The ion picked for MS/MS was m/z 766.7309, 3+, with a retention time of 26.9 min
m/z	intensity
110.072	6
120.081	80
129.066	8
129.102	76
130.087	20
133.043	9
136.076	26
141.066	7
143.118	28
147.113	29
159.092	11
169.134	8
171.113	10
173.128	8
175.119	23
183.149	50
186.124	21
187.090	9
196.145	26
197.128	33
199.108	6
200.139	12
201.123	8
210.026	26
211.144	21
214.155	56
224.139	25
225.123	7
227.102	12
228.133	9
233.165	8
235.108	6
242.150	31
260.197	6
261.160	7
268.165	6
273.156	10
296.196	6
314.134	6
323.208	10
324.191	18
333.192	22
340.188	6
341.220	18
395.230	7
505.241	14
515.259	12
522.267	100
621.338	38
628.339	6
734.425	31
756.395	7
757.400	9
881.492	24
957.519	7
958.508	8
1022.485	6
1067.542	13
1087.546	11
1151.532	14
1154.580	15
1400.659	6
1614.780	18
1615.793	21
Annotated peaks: none
Assignment: no confident match

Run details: The proteins had been digested by trypsin. What were the spectra measured on? Q Exactive.